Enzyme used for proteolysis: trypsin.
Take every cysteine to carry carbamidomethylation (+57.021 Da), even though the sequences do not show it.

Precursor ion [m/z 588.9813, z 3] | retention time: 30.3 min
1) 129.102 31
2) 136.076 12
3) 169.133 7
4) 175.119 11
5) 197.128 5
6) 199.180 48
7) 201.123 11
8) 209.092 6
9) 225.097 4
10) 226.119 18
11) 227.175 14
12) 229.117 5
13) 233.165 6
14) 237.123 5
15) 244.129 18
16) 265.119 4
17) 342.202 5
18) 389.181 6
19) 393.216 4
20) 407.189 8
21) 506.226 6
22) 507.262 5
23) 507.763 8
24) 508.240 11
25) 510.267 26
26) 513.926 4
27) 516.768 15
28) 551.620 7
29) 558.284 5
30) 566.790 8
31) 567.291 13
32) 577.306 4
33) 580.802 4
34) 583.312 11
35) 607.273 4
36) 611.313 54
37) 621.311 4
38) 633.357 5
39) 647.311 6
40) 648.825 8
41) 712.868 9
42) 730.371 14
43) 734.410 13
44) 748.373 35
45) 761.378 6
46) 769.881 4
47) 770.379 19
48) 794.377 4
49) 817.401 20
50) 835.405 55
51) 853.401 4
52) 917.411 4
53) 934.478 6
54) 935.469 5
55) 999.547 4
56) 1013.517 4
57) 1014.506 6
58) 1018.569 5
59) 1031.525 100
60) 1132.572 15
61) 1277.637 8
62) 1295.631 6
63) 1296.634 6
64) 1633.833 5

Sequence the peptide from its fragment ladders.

Given a precursor m/z of 588.9813 and a charge of 3+, the neutral mass equals 1763.922 Da.

y ladder as read from the C-terminus, with water plus a proton (19.018) as the base:
y1 175.119: +156.101 = R
y? 510.267: +335.148 = residues left unassigned
y? 611.313: +101.046 = T
y? 748.373: +137.060 = H
y? 835.405: +87.032 = S
y? 934.478: +99.073 = V
y? 1031.525: +97.047 = P
y? 1132.572: +101.047 = T
y? 1295.631: +163.059 = Y
Between the last y ion and the whole peptide (MH+): 469.30 = residues left unassigned

Take a proton (1.007) as the start and read the b series from the N-terminus:
b2 227.175: +226.168 = a mass that would fit L/I + L/I
b3 342.202: +115.027 = D
b5 633.357: +291.155 = possibly K + Y
b6 734.410: +101.053 = T

The complement of y 1295.631 lies 128.10 from b 342.202: K

Partial sequence: [226.168 Da]DKYTPVSHT[335.148 Da]R.

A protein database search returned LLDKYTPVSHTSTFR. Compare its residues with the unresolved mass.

Gap 226.168 -> LL (226.168)
Gap 335.148 -> STF (335.148)
The peptide's calculated mass is 1763.921 Da.

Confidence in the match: 0.99
Peak labels: y1 (175.12), y4 (510.27), y5 (611.31), y6 (748.37), y7 (835.41), y8 (934.48), y9 (1031.53), y10 (1132.57), y10 2+ (566.79), y11 (1295.63), y13 2+ (769.88), b2 (227.18), b3 (342.20), b5 (633.36), b6 (734.41), y7-H2O (817.40), y9-H2O (1013.52), y9-NH3 (1014.51), y9-H2O 2+ (507.26), y14-H2O (1633.83), b9-H2O (999.55), a2 (199.18), internal PV-CO (169.13), internal PV (197.13), internal LD-CO (201.12), internal SH (225.10), internal LD (229.12), internal YT-CO (237.12), internal DK (244.13), internal YT (265.12), internal DKY (407.19), internal DKYT (508.24), immonium Y (136.08), y11 isotope (1296.63)